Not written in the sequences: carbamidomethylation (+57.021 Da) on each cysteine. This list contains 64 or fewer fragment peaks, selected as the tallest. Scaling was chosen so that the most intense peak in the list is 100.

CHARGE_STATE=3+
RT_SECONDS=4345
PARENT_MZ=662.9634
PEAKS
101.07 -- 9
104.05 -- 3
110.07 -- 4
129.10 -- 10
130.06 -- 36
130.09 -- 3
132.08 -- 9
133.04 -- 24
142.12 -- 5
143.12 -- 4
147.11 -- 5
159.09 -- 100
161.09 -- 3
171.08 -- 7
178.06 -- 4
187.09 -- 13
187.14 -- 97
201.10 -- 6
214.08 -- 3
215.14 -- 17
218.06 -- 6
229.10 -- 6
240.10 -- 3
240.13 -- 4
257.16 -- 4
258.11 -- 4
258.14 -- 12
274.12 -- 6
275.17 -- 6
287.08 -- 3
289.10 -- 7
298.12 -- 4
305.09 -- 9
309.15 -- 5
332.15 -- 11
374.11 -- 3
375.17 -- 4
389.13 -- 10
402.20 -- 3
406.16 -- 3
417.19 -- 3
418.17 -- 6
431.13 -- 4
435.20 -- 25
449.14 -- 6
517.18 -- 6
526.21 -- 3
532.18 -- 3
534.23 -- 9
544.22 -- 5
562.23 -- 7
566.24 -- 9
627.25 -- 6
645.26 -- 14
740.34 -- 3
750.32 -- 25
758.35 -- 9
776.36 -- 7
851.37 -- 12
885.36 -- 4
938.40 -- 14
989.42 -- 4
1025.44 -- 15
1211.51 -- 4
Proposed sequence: TICGSSGIWSSTSPMCQK [99%]
Modifications: only the fixed ones
Formula: C81H131N23O29S3
Calculated monoisotopic mass: 1985.8645 Da
Precursor error: +1.9 ppm
Bond coverage: 12 of 17
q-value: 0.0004
Source protein: Selectin L (SELL, F7E0Z9)
Residues whose order the peaks leave open: T1-I2, G4-I8
Peak identities:
101.07: Imm-Q
104.05: Imm-M
129.10: y(1)-18
130.09: y(1)-17
133.04: Imm-C(cam)
147.11: y(1)
159.09: Imm-W
187.14: a(2)
201.10: int. PM-28
215.14: b(2)
218.06: int. CG
229.10: int. PM
257.16: y(2)-18
258.14: y(2)-17
274.12: int. IC
275.17: y(2)
287.08: int. CGS-18
289.10: int. CQ
305.09: int. CGS
332.15: y(5)^2
375.17: b(3)
389.13: int. PMC
417.19: y(3)-18
418.17: y(3)-17
435.20: y(3)
517.18: int. PMCQ
566.24: y(4)
645.26: b(7)-18
750.32: y(6)
758.35: b(8)-18
776.36: b(8)
851.37: y(7)
938.40: y(8)
1025.44: y(9)
1211.51: y(10)

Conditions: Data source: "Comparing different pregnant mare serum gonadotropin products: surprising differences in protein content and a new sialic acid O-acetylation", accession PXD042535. The specimen is from Equus caballus. Protease used: trypsin. MS instrument: Q Exactive.